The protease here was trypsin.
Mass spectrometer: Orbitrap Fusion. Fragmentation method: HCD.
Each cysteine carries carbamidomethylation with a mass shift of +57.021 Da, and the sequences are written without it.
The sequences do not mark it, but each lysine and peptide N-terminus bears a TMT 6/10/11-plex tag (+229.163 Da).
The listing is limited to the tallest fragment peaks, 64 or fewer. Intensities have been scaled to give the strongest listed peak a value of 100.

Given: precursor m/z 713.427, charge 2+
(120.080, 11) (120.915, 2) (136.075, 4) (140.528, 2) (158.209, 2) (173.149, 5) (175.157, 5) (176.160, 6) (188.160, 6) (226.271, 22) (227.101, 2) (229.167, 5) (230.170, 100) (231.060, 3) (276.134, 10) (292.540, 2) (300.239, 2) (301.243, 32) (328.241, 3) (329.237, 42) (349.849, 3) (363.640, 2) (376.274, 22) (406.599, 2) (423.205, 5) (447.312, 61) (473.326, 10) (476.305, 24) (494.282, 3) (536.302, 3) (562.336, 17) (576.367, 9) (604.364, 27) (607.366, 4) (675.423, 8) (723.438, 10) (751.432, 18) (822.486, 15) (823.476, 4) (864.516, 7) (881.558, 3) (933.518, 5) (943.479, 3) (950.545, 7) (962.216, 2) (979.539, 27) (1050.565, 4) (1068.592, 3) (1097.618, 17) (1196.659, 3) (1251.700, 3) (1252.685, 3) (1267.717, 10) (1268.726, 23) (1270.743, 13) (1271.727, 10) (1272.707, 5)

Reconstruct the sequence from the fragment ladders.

With a charge of 2+, the precursor at m/z 713.427 amounts to 1424.839 Da as a neutral molecule.

Beginning at water plus a proton (19.018), read the y ions from the C-terminus:
y1 376.274: +357.256 = K(+229.16)
y2 447.312: +71.038 = A
y3 562.336: +115.024 = a gap consistent with D
y4 675.423: +113.087 = L/I
y5 822.486: +147.063 = F
y6 950.545: +128.059 = Q
y7 1097.618: +147.073 = F
Subtract the last y ion from the whole peptide (MH+): 328.23 = V with the terminal +229.16

The b ions, taken from the N-terminus, build up from a proton (1.007):
b1 329.237: +328.230 = V with the terminal +229.16
b2 476.305: +147.068 = F
b3 604.364: +128.059 = Q
b4 751.432: +147.068 = F
b5 864.516: +113.084 = L/I
b6 979.539: +115.023 = a gap consistent with D
The last b ion falls 428.30 short of MH+ minus water, which corresponds to a gap, perhaps A + K(+229.16)

From these steps alone: VFQFL{115.023}AK. Leu and Ile weigh the same, so both are written L.

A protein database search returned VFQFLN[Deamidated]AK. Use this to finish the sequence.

N[Deamidated] accounts for the 115.023 gap (calc. 115.027).
Its calculated mass is 1424.843 Da, and the precursor gives 1424.839.

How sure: 99%
Ions assigned: 376.274 y1, 447.312 y2, 562.336 y3, 675.423 y4, 822.486 y5, 950.545 y6, 1097.618 y7, 329.237 b1, 476.305 b2, 604.364 b3, 751.432 b4, 864.516 b5, 979.539 b6, 933.518 y6-NH3, 301.243 a1, 576.367 a3, 723.438 a4, 276.134 FQ internal, 120.080 imm. F, 230.170 cleaved tag